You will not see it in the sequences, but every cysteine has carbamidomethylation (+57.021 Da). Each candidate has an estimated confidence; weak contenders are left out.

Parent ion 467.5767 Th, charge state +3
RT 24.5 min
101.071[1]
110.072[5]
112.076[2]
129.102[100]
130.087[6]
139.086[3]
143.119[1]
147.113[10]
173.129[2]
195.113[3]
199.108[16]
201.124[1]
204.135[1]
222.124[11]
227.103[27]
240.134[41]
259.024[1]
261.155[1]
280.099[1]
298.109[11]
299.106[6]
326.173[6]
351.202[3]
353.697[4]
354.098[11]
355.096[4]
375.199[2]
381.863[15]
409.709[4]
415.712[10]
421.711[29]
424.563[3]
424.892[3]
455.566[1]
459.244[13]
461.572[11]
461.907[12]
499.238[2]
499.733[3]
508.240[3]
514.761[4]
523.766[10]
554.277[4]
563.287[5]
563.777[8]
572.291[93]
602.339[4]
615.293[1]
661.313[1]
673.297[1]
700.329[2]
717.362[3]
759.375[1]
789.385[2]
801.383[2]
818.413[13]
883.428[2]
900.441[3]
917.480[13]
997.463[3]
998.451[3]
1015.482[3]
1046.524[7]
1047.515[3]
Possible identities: {"EKPEVTDRAGGNK": "99%"}
PTMs: none | Molecular formula: C57H97N19O22 | Mass error: +1.9 ppm | Explained intensity: 74% | Measured neutral mass: 1399.708 Da | Residues the ladder does not order: R8-A9
Identified fragments:
| m/z | ion |
|---|---|
| 147.113 | y1+ |
| 261.155 | y2+ |
| 375.199 | y4+ |
| 602.339 | y6+ |
| 717.362 | y7+ |
| 818.413 | y8+ |
| 409.709 | y8++ |
| 917.480 | y9+ |
| 459.244 | y9++ |
| 1046.524 | y10+ |
| 523.766 | y10++ |
| 572.291 | y11++ |
| 381.863 | y11+++ |
| 424.563 | y12+++ |
| 129.102 | y1-H2O+ |
| 130.087 | y1-NH3+ |
| 801.383 | y8-NH3+ |
| 514.761 | y10-H2O++ |
| 563.287 | y11-H2O++ |
| 563.777 | y11-NH3++ |
| 240.134 | b2-H2O+ |
| 461.572 | p-H2O+++ |
| 173.129 | internal VT-CO |
| 199.108 | internal PE-CO |
| 201.124 | internal VT |
| 227.103 | internal PE |
| 326.173 | internal PEV |
| 461.907 | p-H2O+++ M+1 |

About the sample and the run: Source organism: Homo sapiens. The sample: material: colorectal tissue, microdissected cells (FFPE); clinical group: normal mucosa. For digestion, trypsin was used. Fragmentation technique: HCD.